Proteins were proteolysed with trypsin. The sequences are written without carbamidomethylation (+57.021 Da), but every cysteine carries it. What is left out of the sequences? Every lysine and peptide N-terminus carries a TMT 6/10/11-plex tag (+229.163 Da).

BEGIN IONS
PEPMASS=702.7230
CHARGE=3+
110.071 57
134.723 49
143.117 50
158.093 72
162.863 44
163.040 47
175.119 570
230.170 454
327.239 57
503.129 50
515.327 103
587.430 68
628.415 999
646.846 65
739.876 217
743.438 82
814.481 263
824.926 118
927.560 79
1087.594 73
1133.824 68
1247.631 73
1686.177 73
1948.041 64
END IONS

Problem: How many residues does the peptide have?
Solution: Residues: 15.

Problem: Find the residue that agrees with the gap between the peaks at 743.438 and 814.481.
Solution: Here the gap is 71.043, a match for alanine (A) with its residue mass of 71.037.

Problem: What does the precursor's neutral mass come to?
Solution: A neutral mass of 2105.147 Da follows from (m/z − 1.00728) × 3.

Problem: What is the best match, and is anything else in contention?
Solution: KNGTCCIADLGLAVR
Match confidence: 0.99

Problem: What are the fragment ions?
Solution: y1-NH3 = 158.093 | y1 = 175.119 | cleaved tag = 230.170 | y5 = 515.327 | b1 = 587.430 | y6 = 628.415 | b7++ = 646.846 | b9++ = 739.876 | y7 = 743.438 | y8 = 814.481 | b11++ = 824.926 | y9 = 927.560 | y10 = 1087.594 | y11 = 1247.631

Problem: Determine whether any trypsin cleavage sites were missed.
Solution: It contains 1, located after K1.

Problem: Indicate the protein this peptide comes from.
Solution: TGF-beta receptor type-1 (TGFBR1, P36897), residues 343 to 357.

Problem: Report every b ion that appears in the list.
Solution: b1, b7, b9 and b11.

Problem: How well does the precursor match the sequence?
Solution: Calculated m/z 702.7236 implies an error of -0.9 ppm.